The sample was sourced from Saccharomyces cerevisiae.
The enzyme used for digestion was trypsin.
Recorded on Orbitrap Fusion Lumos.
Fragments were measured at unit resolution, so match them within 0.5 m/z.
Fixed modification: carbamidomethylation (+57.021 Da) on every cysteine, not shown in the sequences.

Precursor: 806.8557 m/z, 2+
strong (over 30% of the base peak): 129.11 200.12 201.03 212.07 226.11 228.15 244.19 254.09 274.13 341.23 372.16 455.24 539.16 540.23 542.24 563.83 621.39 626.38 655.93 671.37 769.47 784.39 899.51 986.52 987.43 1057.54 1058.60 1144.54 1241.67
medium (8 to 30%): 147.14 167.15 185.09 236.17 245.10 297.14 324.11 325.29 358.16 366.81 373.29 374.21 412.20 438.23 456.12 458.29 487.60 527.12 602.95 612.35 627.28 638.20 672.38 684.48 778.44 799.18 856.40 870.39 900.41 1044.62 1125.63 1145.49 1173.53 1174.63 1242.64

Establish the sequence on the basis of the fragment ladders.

The uncharged mass of the precursor at m/z 806.8557 (2+) is 1611.697 Da.

The y series goes from the C-terminus, and its starting value is water plus a proton (19.018):
y1 147.14: +128.12 = K/Q
y2 244.19: +97.05 = P
y3 358.16: +113.97 = N
y4 455.24: +97.08 = P
y5 542.24: +87.00 = S
y6 671.37: +129.13 = E
y7 784.39: +113.02 = L/I
y8 899.51: +115.12 = D
y9 986.52: +87.01 = S
y10 1057.54: +71.02 = A
y11 1144.54: +87.00 = S
y12 1241.67: +97.13 = P
MH+ minus the last y ion: 371.03 = a stretch that the mass alone does not identify

b series read N-terminus first; origin at a proton (1.007):
b 372.16: +371.15 = a stretch that the mass alone does not identify
b 627.28: +255.12 = a gap, perhaps R + V

These steps get as far as (371.15 Da)PSASDLESPNP(K/Q), leaving the gaps open. Leu and Ile weigh the same, so both are written L.

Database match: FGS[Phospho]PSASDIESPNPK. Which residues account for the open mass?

The gap of 371.15 is FGS[Phospho], calculated 371.088.
The whole peptide comes to 1611.682 Da, against 1611.697 measured.

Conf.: high, 99%
Labelled peaks: 129.11 is y(1)-18 | 147.14 is y(1) | 226.11 is y(2)-18 | 244.19 is y(2) | 274.13 is b(3)-98 | 358.16 is y(3) | 372.16 is b(3) | 438.23 is y(4)-17 | 455.24 is y(4) | 456.12 is y(4) isotope | 458.29 is b(5)-98 | 542.24 is y(5) | 612.35 is y(12)-18^2 | 621.39 is y(12)^2 | 627.28 is b(6) | 655.93 is y(13)-98^2 | 671.37 is y(6) | 672.38 is y(6) isotope | 684.48 is y(14)-98^2 | 784.39 is y(7) | 899.51 is y(8) | 900.41 is y(8) isotope | 986.52 is y(9) | 987.43 is y(9) isotope | 1057.54 is y(10) | 1058.60 is y(10) isotope | 1144.54 is y(11) | 1145.49 is y(11) isotope | 1241.67 is y(12) | 1242.64 is y(12) isotope